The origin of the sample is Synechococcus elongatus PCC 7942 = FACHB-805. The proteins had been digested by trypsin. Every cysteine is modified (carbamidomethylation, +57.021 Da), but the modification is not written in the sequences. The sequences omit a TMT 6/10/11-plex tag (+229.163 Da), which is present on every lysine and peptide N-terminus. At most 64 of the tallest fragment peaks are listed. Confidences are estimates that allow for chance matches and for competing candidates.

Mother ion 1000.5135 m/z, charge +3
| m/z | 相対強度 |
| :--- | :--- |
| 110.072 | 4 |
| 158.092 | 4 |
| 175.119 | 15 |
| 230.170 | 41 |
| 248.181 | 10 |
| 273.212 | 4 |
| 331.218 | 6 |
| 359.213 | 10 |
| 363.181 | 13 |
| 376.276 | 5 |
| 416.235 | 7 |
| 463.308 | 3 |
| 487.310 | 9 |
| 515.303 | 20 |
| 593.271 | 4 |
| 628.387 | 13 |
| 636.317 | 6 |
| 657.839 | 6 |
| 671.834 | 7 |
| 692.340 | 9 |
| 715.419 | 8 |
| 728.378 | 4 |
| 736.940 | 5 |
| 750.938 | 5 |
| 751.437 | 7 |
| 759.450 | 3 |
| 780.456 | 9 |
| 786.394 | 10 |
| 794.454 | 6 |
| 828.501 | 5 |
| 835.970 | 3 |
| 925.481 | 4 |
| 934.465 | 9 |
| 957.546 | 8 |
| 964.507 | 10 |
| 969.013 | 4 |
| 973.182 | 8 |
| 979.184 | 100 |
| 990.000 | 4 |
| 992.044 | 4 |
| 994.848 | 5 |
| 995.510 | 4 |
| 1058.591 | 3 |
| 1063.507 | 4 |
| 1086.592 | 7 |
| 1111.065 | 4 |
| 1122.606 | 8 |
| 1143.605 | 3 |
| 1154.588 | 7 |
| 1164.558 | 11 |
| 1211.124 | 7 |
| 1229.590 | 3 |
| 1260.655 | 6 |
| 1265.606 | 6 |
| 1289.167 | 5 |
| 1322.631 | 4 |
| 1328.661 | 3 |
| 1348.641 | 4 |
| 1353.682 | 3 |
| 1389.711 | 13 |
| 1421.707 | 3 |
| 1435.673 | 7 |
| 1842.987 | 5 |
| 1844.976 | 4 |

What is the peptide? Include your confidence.
EGVISLEEGKSM(ox)TTELEVTEGMR, 99%

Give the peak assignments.
979.184: precursor-CH4SO^3+, 230.170: intact tag, 515.303: b3, 175.119: y1, 628.387: b4, 363.181: y3, 1164.558: y10, 359.213: b1, 487.310: a3, 934.465: y8, 692.340: y6, 715.419: b5, 957.546: b7, 1086.592: b8, 416.235: b2, 751.437: b10^2+ 13C, 1435.673: y13-CH4SO, 331.218: a1, 1265.606: y11, 794.454: b11^2+, 994.848: precursor-NH3^3+, 828.501: b6, 750.938: b10^2+, 1063.507: y9, 158.092: y1-NH3, 969.013: b14^2+, 1348.641: y12-CH4SO, 593.271: y5, 1058.591: a8, 1143.605: b9

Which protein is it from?
Chaperonin GroEL (groEL, P22879), residues 171 to 193; it is shared, with other genes numbering 1.